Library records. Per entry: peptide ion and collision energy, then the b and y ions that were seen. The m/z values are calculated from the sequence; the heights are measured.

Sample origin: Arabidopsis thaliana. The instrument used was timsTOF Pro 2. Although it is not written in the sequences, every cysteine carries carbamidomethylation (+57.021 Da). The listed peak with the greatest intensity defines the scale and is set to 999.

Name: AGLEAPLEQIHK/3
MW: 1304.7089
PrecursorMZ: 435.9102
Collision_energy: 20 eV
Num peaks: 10
432.75 999 y7^2+
468.27 515 y8^2+
525.31 557 y4
539.28 854 b6
589.33 345 y10^2+
617.84 720 y11^2+
652.37 745 b7
767.44 605 y6
864.49 636 y7
935.53 757 y8

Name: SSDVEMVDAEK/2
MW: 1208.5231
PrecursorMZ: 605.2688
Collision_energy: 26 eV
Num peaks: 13
290.10 999 b3
347.19 643 y3
389.17 187 b4
462.22 643 y4
518.21 547 b5
561.29 442 y5
649.25 423 b6
692.33 471 y6
748.32 653 b7
821.37 389 y7
920.44 255 y8
1035.47 759 y9
1063.42 96 b10

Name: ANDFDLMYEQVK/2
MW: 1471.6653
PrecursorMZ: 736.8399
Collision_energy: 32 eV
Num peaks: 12
301.11 999 b3
374.24 460 y3
503.28 601 y4
563.21 568 b5
666.35 624 y5
676.29 62 b6
797.39 471 y6
807.33 460 b7
910.47 477 y7
1025.50 482 y8
1172.57 238 y9
1287.59 522 y10

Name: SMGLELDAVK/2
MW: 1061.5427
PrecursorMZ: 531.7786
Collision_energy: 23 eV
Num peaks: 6
317.22 661 y3
518.23 424 b5
545.33 506 y5
674.37 511 y6
787.46 566 y7
844.48 999 y8

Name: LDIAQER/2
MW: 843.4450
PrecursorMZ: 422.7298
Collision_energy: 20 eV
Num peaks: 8
304.16 216 y2
342.20 94 b3
413.24 310 b4
432.22 236 y3
503.26 757 y4
616.34 999 y5
670.34 85 b6
731.37 868 y6

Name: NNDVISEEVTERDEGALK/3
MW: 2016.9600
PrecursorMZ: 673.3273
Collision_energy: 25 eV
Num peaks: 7
344.12 551 b3
443.19 999 b4
517.30 586 y5
731.85 917 y13^2+
788.40 76 y14^2+
788.43 407 y7
895.44 902 y16^2+

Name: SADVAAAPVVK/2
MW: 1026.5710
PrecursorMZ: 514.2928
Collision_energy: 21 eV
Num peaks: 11
274.10 778 b3
373.17 606 b4
442.30 488 y4
444.21 280 b5
513.34 416 y5
515.25 628 b6
584.38 827 y6
586.28 208 b7
655.41 999 y7
754.48 601 y8
869.51 425 y9

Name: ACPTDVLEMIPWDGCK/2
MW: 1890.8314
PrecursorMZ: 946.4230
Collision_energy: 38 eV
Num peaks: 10
364.16 572 y3
644.27 484 b6
757.35 352 b7
762.32 999 y6
886.40 427 b8
1017.44 565 b9
1130.52 270 b10
1135.49 704 y9
1248.58 201 y10
1462.67 521 y12